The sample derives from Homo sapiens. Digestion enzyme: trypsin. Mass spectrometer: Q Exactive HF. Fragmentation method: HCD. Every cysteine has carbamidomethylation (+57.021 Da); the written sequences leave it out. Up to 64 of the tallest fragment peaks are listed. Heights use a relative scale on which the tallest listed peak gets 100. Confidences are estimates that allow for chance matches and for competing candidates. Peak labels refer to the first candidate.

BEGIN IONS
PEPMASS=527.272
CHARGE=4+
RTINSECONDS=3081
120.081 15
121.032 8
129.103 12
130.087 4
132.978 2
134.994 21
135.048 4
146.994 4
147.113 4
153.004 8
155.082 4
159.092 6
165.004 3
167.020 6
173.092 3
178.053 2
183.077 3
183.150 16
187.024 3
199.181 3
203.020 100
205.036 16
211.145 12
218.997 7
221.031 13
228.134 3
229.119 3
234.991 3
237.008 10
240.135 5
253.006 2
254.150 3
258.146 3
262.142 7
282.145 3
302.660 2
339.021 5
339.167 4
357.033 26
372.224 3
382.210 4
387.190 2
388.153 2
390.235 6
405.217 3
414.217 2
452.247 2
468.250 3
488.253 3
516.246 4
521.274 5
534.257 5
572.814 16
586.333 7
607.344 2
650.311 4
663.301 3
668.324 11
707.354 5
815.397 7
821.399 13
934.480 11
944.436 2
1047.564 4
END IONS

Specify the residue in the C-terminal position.
It is lysine (K).

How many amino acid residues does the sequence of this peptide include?
Length: 17 residues.

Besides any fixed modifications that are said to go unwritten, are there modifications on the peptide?
Negative.

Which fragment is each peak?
{"120.08": "imm(F)", "129.10": "y1-H2O", "130.09": "y1-NH3", "147.11": "y1", "159.09": "imm(W)", "173.09": "a2", "183.08": "b2-H2O", "262.14": "y2", "282.15": "b3-H2O", "372.22": "y3-H2O", "382.21": "y9+++", "387.19": "internal EKE", "390.24": "y3", "414.22": "internal LNW", "521.27": "y4", "534.26": "internal EKEF", "572.81": "y9++", "668.32": "b6-H2O", "707.35": "y5", "815.40": "b7-H2O", "821.40": "y6", "934.48": "y7", "944.44": "b8-H2O", "1047.56": "y8"}

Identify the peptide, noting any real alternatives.
EAVEKEFEPLLNWMKDK - 99%

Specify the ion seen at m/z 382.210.
The signal at m/z 382.210 corresponds to y9+++, namely the last 9 residues (PLLNWMKDK), charge 3+.

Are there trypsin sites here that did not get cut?
The missed-cleavage count is 2, with no cut after K5 and K15.

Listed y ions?
y1, y2, y3, y4, y5, y6, y7, y8 and y9.

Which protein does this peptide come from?
Endoplasmin (HSP90B1, P14625), residues 609 to 625.